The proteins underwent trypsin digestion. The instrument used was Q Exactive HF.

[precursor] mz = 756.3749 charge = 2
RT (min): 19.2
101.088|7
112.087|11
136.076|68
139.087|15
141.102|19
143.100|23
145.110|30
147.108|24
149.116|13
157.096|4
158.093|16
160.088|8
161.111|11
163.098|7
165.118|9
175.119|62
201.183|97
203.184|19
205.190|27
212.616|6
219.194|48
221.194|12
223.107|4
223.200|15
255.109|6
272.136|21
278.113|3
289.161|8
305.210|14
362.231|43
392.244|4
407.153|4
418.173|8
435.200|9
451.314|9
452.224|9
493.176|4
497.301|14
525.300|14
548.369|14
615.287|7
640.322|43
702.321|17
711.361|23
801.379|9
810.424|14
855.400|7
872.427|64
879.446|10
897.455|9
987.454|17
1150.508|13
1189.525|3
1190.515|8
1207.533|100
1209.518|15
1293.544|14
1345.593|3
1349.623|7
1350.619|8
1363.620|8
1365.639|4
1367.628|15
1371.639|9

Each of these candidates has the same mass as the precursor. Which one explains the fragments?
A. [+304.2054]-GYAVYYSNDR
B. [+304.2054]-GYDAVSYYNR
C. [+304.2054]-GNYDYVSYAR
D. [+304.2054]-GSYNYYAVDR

B

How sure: 0.99
Annotated peaks: 175.119 (y1); 289.161 (y2); 452.224 (y3); 615.287 (y4); 702.321 (y5); 801.379 (y6); 872.427 (y7); 987.454 (y8); 1150.508 (y9); 362.231 (b1); 525.300 (b2); 640.322 (b3); 711.361 (b4); 810.424 (b5); 897.455 (b6); 158.093 (y1-17); 272.136 (y2-17); 435.200 (y3-17); 855.400 (y7-17); 879.446 (b6-18); 497.301 (a2); 278.113 (internal YN); 112.087 (R-17 immonium); 136.076 (Y immonium); 305.210 (tag ion)